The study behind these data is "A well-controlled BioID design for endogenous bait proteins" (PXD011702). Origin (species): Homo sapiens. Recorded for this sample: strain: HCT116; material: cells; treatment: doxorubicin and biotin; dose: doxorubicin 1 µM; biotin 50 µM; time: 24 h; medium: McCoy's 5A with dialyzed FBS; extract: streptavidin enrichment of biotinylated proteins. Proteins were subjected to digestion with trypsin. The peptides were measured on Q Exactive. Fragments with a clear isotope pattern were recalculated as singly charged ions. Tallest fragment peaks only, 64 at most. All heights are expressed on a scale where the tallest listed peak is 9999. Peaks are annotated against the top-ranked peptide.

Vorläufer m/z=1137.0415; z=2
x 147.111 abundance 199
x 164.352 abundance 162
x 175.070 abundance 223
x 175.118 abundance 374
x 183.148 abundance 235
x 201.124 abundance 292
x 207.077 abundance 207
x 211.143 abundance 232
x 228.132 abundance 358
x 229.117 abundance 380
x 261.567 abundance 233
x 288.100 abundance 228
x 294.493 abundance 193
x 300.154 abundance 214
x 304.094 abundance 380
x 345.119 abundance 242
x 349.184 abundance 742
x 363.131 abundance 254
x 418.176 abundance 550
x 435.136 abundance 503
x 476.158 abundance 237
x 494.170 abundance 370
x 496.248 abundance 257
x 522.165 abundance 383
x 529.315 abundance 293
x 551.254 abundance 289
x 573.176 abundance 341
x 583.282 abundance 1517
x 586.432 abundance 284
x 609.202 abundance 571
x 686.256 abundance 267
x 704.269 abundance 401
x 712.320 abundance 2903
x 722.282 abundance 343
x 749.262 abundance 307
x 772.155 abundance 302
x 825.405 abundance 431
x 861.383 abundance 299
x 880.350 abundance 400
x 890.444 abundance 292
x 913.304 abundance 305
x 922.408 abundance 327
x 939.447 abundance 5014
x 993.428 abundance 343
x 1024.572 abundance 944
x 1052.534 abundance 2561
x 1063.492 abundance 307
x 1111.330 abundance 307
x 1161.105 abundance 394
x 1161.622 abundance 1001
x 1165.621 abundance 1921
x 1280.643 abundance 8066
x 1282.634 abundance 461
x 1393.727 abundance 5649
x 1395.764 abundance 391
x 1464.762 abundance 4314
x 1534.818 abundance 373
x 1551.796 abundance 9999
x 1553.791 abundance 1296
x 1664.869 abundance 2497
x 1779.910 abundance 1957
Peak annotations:
y14 1551.796
y11 1280.643
y12 1393.727
y8 939.447
y13 1464.762
y6 712.320
y9 1052.534
y15 1664.869
y16 1779.910
y10 1165.621
y5 583.282
y3 349.184
b6 609.202
int(MGMD) 435.136
y7 825.405
b7-H2O 704.269
b9 880.350
int(DI) 229.117
int(GMD) 304.094
y1 175.118
b5 494.170
int(IN) 228.132
b10 993.428
b7 722.282
y16++ 890.444
int(IS) 201.124
y4 496.248
b4 363.131
b4-H2O 345.119
b5-H2O 476.158
b3-H2O 288.100
b2 175.070
int(AID) 300.154
Call: SSMGMDISAIDLINIESFSSR
ID confidence: 99%
Modified residues: none
Elemental formula: C95H157N25O35S2
Precursor mass error: -1.4 ppm
Share of listed intensity explained: 83%
Bonds covered: 17 of 20
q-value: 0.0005
Species: Homo sapiens
Precursor neutral mass: 2272.068 Da
Residues the ladder does not order: M3-G4